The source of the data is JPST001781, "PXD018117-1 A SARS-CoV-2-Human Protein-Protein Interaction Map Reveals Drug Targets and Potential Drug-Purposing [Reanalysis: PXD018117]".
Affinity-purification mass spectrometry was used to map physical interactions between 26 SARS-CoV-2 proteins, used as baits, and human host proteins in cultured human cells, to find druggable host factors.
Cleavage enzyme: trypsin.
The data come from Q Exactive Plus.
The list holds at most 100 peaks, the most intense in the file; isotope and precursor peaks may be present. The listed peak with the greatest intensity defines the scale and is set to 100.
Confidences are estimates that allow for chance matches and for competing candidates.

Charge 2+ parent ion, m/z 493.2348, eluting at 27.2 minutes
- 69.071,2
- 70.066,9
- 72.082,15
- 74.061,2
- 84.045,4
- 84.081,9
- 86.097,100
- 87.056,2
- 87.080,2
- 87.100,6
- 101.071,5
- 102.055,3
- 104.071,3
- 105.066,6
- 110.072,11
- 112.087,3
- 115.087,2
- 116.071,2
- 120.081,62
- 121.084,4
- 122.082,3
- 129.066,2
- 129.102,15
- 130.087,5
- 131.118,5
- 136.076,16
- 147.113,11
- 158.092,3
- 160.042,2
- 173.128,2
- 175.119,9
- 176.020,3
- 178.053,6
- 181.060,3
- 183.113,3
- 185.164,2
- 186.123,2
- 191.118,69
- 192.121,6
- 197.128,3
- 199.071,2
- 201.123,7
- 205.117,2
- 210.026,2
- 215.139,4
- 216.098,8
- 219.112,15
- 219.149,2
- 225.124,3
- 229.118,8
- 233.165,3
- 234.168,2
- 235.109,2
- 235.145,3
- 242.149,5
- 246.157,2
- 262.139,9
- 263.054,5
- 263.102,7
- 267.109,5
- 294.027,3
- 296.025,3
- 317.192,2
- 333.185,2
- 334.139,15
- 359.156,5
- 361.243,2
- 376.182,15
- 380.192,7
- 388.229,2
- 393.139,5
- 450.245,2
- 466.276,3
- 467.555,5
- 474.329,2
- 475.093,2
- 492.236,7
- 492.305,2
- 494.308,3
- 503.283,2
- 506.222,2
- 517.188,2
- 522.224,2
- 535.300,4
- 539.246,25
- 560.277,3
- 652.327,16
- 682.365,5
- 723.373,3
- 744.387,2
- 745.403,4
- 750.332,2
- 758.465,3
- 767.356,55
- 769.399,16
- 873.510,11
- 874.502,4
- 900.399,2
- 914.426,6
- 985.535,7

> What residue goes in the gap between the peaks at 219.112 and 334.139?
gap=115.027; residue=aspartate (D); residue mass=115.027

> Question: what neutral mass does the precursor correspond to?
From (m/z − 1.00728) × 2 we get 984.455 Da.

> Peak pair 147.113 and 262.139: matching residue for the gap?
The gap comes to 115.026. The residue that fits is aspartate (D), residue mass 115.027.

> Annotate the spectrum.
imm L/I = 86.097 | a2+ = 191.118 | imm F = 120.081 | y6+ = 767.356 | y4+ = 539.246 | imm Y = 136.076 | y5+ = 652.327 | y3+ = 376.182 | b3+ = 334.139 | b2+ = 219.112 | y1-H2O+ = 129.102 | y1+ = 147.113 | imm K-NH3 = 84.081 | y2+ = 262.139 | internal-DI = 229.118 | internal-DI-CO = 201.123 | internal-FD = 263.102 | a2+ isotope = 192.121 | y7+ = 914.426 | imm L/I isotope = 87.100 | internal-YND = 393.139 | y1-NH3+ = 130.087 | y3-NH3+ = 359.156 | imm F isotope = 121.084 | internal-FD-CO = 235.109 | y4-NH3+ = 522.224 | internal-DIYN = 506.222 | y6-NH3+ = 750.332 | imm N = 87.056

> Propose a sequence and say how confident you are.
1. AFDIYNDK	99%